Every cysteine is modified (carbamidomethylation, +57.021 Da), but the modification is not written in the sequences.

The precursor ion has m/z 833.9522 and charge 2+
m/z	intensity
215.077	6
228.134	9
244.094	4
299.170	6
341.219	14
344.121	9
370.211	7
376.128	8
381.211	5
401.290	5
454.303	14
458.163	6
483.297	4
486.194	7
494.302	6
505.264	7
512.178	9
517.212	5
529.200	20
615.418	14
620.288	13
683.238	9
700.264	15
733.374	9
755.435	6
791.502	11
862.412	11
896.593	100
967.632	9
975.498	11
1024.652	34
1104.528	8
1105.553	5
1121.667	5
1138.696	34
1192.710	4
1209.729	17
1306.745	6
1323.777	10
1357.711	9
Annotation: 896.59 -> y8, 1138.70 -> y11, 1024.65 -> y10, 529.20 -> b5, 1209.73 -> y12, 700.26 -> b7, 615.42 -> y5, 1323.78 -> y13, 967.63 -> y9, 344.12 -> b3, 512.18 -> b5-NH3, 683.24 -> b7-NH3, 458.16 -> b4, 215.08 -> b2, 1306.75 -> y13-NH3, 1121.67 -> y11-NH3, 401.29 -> y3, 244.09 -> int(NE), 1192.71 -> y12-NH3
Sequence: [Carbamyl]-GNENANGAPAITLLIR - 99%
Chemical formula: C70H119N23O24; Error: +6.0 ppm; Intensity explained: 65%; Cleavages seen: 9 of 15; Source protein: FACT complex subunit SPT16 (SUPT16H, Q9Y5B9); Protein positions: 93-108; Measured neutral mass: 1665.890 Da; Residues the ladder does not order: G1-N2, P9-I11, T12-L13, L14-R16

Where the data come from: Organism of origin: Homo sapiens. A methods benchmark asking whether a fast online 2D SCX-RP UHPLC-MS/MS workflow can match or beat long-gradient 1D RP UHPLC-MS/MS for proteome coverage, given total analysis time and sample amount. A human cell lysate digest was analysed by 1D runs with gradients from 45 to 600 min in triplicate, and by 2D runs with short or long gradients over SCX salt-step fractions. Sample conditions: run type: fraction series; material: cell lysate tryptic digest; method: 2D SCX-RP UHPLC-MS/MS, long gradients; fraction: SCX flow-through. Digest: trypsin. The technique used to fragment the peptides was HCD.